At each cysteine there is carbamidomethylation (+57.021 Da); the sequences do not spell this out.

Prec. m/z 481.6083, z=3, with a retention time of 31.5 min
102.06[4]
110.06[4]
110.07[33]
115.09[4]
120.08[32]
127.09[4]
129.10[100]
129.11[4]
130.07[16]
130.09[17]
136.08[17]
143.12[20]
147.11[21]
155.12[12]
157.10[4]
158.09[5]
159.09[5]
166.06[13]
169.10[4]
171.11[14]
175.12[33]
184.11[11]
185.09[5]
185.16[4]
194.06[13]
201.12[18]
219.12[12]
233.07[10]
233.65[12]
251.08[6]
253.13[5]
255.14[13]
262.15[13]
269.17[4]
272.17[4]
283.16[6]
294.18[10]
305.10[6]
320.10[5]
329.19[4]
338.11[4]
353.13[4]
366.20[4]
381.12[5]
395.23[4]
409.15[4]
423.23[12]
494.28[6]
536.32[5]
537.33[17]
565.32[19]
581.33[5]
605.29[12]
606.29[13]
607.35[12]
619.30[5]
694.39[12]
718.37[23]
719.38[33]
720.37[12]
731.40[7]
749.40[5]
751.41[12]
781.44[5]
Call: HRTVAPSIVSTFK - near certain
Modifications: none | Elemental formula: C65H107N19O18 | Calculated monoisotopic mass: 1441.8041 Da | Explained intensity: 40% | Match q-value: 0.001 | Stretches of unproven order: H1-V4, V9-S10
Peak identities: 129.10 = y1-H2O+, 110.07 = immonium H, 120.08 = immonium F, 147.11 = y1+, 565.32 = b5+, 130.09 = y1-NH3+, 537.33 = a5+, 423.23 = b8-NH3++, 294.18 = y2+, 731.40 = b7-H2O+, 283.16 = b5++, 494.28 = b4+, 581.33 = y5+, 781.44 = y7+, 749.40 = b7+, 129.11 = immonium R, 366.20 = b7-H2O++, 395.23 = y3+

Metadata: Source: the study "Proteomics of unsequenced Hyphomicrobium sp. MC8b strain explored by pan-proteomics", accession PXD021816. The material is from Hyphomicrobium sp. MC8b. Sample details: strain: MC8b; material: cells; medium: mineral minimal medium; time: exponential phase; genome: PRJEB40967. Digestion was done with trypsin. Spectra were acquired on Q Exactive HF.